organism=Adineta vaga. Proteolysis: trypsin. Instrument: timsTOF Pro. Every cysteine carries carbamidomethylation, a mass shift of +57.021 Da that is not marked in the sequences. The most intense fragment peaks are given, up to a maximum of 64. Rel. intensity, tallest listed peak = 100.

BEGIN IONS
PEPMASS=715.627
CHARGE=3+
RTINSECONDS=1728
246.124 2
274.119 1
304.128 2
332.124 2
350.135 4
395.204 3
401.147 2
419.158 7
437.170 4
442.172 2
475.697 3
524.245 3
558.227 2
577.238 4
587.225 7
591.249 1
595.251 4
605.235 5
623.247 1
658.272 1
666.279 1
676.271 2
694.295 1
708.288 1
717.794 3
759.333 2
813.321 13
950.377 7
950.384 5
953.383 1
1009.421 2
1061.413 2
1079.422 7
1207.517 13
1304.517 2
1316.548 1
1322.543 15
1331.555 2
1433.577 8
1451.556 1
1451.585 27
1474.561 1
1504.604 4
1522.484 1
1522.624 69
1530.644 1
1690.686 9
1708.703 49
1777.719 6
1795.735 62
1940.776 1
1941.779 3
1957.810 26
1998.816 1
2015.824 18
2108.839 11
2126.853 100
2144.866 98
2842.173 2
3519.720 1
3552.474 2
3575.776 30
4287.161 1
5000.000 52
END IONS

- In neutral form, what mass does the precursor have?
  Neutral mass = 3 × (m/z − 1.00728) = 2143.859 Da.

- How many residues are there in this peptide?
  Length: 17 residues.

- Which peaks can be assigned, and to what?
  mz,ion
395.204,y3
524.245,y4
813.321,y6
950.377,y7
475.697,y7(2+)
1079.422,y8
1207.517,y9
1322.543,y10
1451.585,y11
1522.624,y12
1708.703,y13
1795.735,y14
2015.824,y16
350.135,b3
437.170,b4
623.247,b5
1061.413,y8-18
595.251,y9-18(2+)
1433.577,y11-18
1504.604,y12-18
1690.686,y13-18
1777.719,y14-18
1940.776,y15-18
1941.779,y15-17
332.124,b3-18
419.158,b4-18
605.235,b5-18
676.271,b6-18
658.272,b11-17(2+)
1474.561,b12-18
2144.866,precursor
246.124,int. SW-28
274.119,int. SW

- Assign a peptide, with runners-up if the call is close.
  EGYSWAEDKEHCEEYGR [0.99]

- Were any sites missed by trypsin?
  No cut occurred after K9, so the count is 1.

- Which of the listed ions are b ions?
  b3, b4 and b5.

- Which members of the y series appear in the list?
  y3, y4, y6, y7, y8, y9, y10, y11, y12, y13, y14 and y16.

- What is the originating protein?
  RNA-splicing ligase RtcB homolog (EDS130_LOCUS35420, A0A815V610, Adineta ricciae), residues 182 to 198 (not unique: other genes encoding it, 9).